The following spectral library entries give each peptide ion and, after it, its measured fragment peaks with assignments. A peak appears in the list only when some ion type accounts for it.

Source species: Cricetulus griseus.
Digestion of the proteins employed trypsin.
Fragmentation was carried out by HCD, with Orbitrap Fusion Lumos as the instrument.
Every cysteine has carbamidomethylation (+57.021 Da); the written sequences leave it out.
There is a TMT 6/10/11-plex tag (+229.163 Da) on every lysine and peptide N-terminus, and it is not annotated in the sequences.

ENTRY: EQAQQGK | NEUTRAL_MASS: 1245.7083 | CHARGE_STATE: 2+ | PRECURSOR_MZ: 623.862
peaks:
230.170 Th / 100 [cleaved tag]
331.219 Th / 21 [a1]
359.213 Th / 35 [b1]
433.296 Th / 44 [y2]
487.272 Th / 44 [b2]
530.314 Th / 16 [a3]
544.328 Th / 17 [y3-NH3]
558.308 Th / 27 [b3]
561.356 Th / 43 [y3]
614.859 Th / 20 [p-H2O++]
615.350 Th / 52 [p-NH3++]
686.367 Th / 40 [b4]
760.450 Th / 39 [y5]
814.426 Th / 24 [b5]
888.513 Th / 28 [y6]
Estimated confidence: 0.95

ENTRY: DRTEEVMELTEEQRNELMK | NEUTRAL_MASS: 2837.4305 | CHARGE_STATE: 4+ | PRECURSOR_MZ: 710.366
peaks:
230.170 Th / 49 [cleaved tag]
251.153 Th / 9 [b2++]
261.090 Th / 10 [int ME]
345.197 Th / 11 [b1]
366.198 Th / 25 [b4++]
376.276 Th / 49 [y1]
430.719 Th / 58 [b5++]
480.254 Th / 29 [b6++]
507.317 Th / 51 [y2]
545.774 Th / 35 [b7++]
565.321 Th / 9 [y7-H2O++]
565.817 Th / 9 [y7-NH3++]
574.327 Th / 67 [y7++]
585.320 Th / 11 [b3-NH3]
610.295 Th / 100 [b8++]
620.400 Th / 40 [y3]
638.848 Th / 27 [y8++]
666.837 Th / 50 [b9++]
703.368 Th / 23 [y9++]
705.863 Th / 14 [p-H2O++++]
706.111 Th / 19 [p-NH3++++]
708.356 Th / 31 [b10-H2O++]
714.362 Th / 20 [b4-NH3]
717.361 Th / 28 [b10++]
740.353 Th / 17 [b16+++]
749.443 Th / 18 [y4]
753.893 Th / 70 [y10++]
772.877 Th / 15 [b11-H2O++]
781.882 Th / 30 [b11++]
810.435 Th / 52 [y11++]
843.405 Th / 43 [b5-NH3]
846.403 Th / 25 [b12++]
860.431 Th / 23 [b5]
863.485 Th / 30 [y5]
874.956 Th / 47 [y12++]
940.476 Th / 42 [y13++]
942.473 Th / 28 [b6-NH3]
959.500 Th / 15 [b6]
990.010 Th / 20 [y14++]
1054.532 Th / 9 [y15++]
1090.539 Th / 11 [b7]
1110.027 Th / 14 [b16++]
1166.568 Th / 9 [b17++]
1191.586 Th / 10 [a8]
1202.555 Th / 9 [b8-NH3]
1219.582 Th / 29 [b8]
Estimated confidence: 0.99

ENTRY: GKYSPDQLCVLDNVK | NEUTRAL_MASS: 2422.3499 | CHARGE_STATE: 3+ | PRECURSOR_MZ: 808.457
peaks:
133.043 Th / 3 [imm(C(cam))]
136.076 Th / 9 [imm(Y)]
230.170 Th / 89 [cleaved tag]
232.111 Th / 7 [int CV-CO]
260.106 Th / 4 [int CV]
341.146 Th / 4 [int PDQ]
376.276 Th / 54 [y1]
447.776 Th / 14 [b4++]
475.344 Th / 12 [y2]
553.816 Th / 100 [b6++]
572.361 Th / 4 [y3-NH3]
589.387 Th / 32 [y3]
617.846 Th / 55 [b7++]
644.449 Th / 6 [b2]
674.388 Th / 27 [b8++]
704.414 Th / 26 [y4]
754.403 Th / 18 [b9++]
779.517 Th / 3 [a3]
803.936 Th / 4 [b10++]
817.498 Th / 30 [y5]
866.550 Th / 4 [a4]
894.545 Th / 11 [b4]
916.566 Th / 12 [y6]
917.993 Th / 5 [b12++]
1076.595 Th / 12 [y7]
1106.624 Th / 16 [b6]
1234.684 Th / 8 [b7]
1347.766 Th / 3 [b8]
Estimated confidence: 0.99

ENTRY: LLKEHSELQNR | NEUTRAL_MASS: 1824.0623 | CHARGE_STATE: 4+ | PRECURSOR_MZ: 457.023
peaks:
158.092 Th / 7 [y1-NH3]
175.119 Th / 19 [y1]
230.170 Th / 93 [cleaved tag]
272.135 Th / 10 [y2-NH3]
289.162 Th / 8 [y2]
315.259 Th / 6 [a1]
343.255 Th / 21 [b1]
360.571 Th / 9 [b5+++]
389.582 Th / 10 [b6+++]
400.194 Th / 11 [y3-NH3]
407.302 Th / 42 [b3++]
417.220 Th / 18 [y3]
452.520 Th / 5 [p-H2O++++]
471.823 Th / 100 [b4++]
530.305 Th / 34 [y4]
540.353 Th / 14 [b5++]
641.337 Th / 10 [y5-H2O]
659.347 Th / 20 [y5]
746.379 Th / 28 [y6]
Estimated confidence: 0.99

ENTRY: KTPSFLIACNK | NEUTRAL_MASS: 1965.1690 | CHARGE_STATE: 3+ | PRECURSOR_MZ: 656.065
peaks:
120.081 Th / 5 [imm(F)]
230.170 Th / 63 [cleaved tag]
232.075 Th / 4 [int AC]
294.218 Th / 6 [b1++]
317.165 Th / 3 [y3-NH3++]
344.742 Th / 12 [b2++]
376.276 Th / 25 [y1]
427.778 Th / 5 [b4-H2O++]
436.783 Th / 51 [b4++]
473.292 Th / 6 [y2-NH3]
490.319 Th / 31 [y2]
501.313 Th / 7 [b5-H2O++]
510.319 Th / 100 [b5++]
566.860 Th / 97 [b6++]
587.428 Th / 14 [b1]
623.403 Th / 32 [b7++]
633.323 Th / 4 [y3-NH3]
650.349 Th / 50 [y3]
658.921 Th / 12 [b8++]
660.482 Th / 4 [a2]
688.476 Th / 11 [b2]
721.386 Th / 88 [y4]
834.470 Th / 38 [y5]
844.565 Th / 3 [a4]
872.560 Th / 8 [b4]
947.555 Th / 11 [y6]
991.634 Th / 14 [a5]
1019.629 Th / 23 [b5]
1094.621 Th / 5 [y7]
1104.719 Th / 9 [a6]
1132.713 Th / 20 [b6]
1245.797 Th / 8 [b7]
1278.708 Th / 11 [y9]
1316.831 Th / 4 [b8]
Estimated confidence: 0.99

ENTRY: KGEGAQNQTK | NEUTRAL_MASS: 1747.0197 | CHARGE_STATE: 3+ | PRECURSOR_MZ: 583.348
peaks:
230.170 Th / 100 [cleaved tag]
376.277 Th / 52 [y1]
387.250 Th / 29 [b3++]
415.760 Th / 19 [b4++]
451.279 Th / 21 [b5++]
477.324 Th / 51 [y2]
515.309 Th / 39 [b6++]
572.330 Th / 32 [b7++]
577.341 Th / 20 [p-H2O+++]
577.673 Th / 78 [p-NH3+++]
587.428 Th / 10 [b1]
605.383 Th / 21 [y3]
627.849 Th / 9 [b8-NH3++]
636.360 Th / 17 [b8++]
702.398 Th / 9 [y4-NH3]
719.426 Th / 29 [y4]
773.493 Th / 14 [b3]
830.458 Th / 8 [y5-NH3]
830.514 Th / 15 [b4]
873.558 Th / 11 [a5]
901.551 Th / 15 [b5]
975.543 Th / 10 [y7]
1029.607 Th / 10 [b6]
1143.654 Th / 12 [b7]
1161.609 Th / 14 [y9]
Estimated confidence: 0.99